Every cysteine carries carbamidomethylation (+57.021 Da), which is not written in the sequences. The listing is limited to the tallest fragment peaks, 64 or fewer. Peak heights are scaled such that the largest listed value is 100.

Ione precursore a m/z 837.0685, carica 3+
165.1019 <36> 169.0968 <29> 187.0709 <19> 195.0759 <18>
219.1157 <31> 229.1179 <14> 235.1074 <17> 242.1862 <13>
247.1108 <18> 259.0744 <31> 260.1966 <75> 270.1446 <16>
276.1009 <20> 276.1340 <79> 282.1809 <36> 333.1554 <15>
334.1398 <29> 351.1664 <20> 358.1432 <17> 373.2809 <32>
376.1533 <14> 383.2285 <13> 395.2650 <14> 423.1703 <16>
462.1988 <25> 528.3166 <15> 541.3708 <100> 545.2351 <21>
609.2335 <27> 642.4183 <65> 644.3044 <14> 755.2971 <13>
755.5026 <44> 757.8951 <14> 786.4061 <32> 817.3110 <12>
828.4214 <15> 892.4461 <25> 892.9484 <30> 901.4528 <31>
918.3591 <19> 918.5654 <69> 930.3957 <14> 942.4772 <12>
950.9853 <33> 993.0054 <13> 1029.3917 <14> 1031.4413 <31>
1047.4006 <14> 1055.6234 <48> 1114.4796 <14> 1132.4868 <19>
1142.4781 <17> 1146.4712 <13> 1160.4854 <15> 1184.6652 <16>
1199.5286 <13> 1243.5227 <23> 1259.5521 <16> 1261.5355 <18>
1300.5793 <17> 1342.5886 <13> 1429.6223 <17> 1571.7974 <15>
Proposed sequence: ADFQM[Oxidation]VETGTDNEHYITPALLK (99%)
Formula: C110H169N27O38S
Theoretical neutral mass: 2508.1843 Da
Bond coverage: 15 of 21
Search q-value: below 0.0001
From protein: Putative tail fiber protein gp53-like C-terminal domain-containing protein (Fjoh_2057, A5FI81)
Position in protein: 38-59
Protein's organism: Flavobacterium johnsoniae
Observed mass: 2508.184 Da
Stretches of unproven order: A1-D2, E7-T8, T10-N12, P18-A19, L21-K22
Assigned peaks: 260.1966 is y2 +LK, 373.2809 is y3 +L, 541.3708 is y5 +PA, 642.4183 is y6 +T, 755.5026 is y7 +I, 918.5654 is y8 +Y, 1055.6234 is y9 +H, 528.3166 is y9 2+, 1184.6652 is y10 +E, 757.8951 is y13 2+ +TDN, 1571.7974 is y14 +G, 786.4061 is y14 2+, 901.4528 is y16 2+ +ET, 950.9853 is y17 2+ +V, 187.0709 is b2 +AD, 334.1398 is b3 +F, 462.1988 is b4 +Q, 609.2335 is b5 +M[Oxidation], 242.1862 is y2-H2O, 828.4214 is y15-NH3 2+, 892.4461 is y16-H2O 2+, 942.4772 is y17-NH3 2+, 545.2351 is b5-CH4SO, 644.3044 is b6-CH4SO, 1261.5355 is b12-CH4SO, 169.0968 is internal PA, 219.1157 is internal M[Oxidation]V-CO, 229.1179 is internal VE, 247.1108 is internal M[Oxidation]V, 270.1446 is internal TPA, 276.1009 is internal QM[Oxidation], 276.1340 is internal FQ, 282.1809 is internal PAL, 358.1432 is internal M[Oxidation]VE-H2O, 376.1533 is internal M[Oxidation]VE, 383.2285 is internal ITPA, 395.2650 is internal PALL, 423.1703 is internal FQM[Oxidation], 892.9484 is y16-H2O 2+ 13C

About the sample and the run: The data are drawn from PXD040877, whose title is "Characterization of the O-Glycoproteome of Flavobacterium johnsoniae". Sample from Flavobacterium johnsoniae UW101. Digestion protease: trypsin. Recorded on Orbitrap Fusion Lumos.